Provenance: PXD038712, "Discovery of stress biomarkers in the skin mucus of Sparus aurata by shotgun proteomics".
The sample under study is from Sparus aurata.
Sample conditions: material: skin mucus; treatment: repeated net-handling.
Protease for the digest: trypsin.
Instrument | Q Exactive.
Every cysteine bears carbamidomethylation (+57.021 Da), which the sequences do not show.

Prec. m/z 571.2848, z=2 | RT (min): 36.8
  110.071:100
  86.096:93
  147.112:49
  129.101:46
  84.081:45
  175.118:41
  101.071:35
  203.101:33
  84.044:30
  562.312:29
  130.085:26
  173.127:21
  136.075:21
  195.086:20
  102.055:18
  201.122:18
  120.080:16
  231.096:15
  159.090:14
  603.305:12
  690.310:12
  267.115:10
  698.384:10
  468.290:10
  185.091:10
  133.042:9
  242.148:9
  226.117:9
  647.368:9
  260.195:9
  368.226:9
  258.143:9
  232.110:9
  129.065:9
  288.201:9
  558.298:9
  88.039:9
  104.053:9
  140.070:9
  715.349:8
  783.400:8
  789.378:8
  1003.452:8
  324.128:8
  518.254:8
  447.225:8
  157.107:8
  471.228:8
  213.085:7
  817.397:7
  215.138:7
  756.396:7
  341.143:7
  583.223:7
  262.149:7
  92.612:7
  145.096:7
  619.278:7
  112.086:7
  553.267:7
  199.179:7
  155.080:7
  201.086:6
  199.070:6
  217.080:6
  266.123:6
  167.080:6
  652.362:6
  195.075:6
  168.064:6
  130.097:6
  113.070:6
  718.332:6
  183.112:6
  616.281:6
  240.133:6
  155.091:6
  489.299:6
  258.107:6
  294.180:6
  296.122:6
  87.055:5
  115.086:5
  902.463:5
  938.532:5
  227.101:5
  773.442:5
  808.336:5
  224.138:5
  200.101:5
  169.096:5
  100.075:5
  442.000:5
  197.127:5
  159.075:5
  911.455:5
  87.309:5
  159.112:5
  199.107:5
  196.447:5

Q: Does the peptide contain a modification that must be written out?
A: Nope.

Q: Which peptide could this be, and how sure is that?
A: TEQMYTIQK (0.90)

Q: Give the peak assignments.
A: 86.10: imm(L/I) | 147.11: y1 | 129.10: y1-H2O | 84.08: imm(K-NH3) | 101.07: imm(Q) | 203.10: a2 | 84.04: imm(E-H2O) | 130.09: y1-NH3 | 136.08: imm(Y) | 102.06: imm(E) | 231.10: b2 | 258.14: y2-NH3 | 104.05: imm(M) | 783.40: y6 | 447.23: y7-H2O(2+) | 213.09: b2-H2O | 341.14: b3-H2O | 652.36: y5 | 489.30: y4 | 911.46: y7

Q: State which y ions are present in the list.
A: y1, y4, y5, y6 and y7.

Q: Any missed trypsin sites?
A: No missed sites.

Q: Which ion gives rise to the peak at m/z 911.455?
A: At m/z 911.455: y7, corresponding to the last 7 residues (QMYTIQK), charge 1+.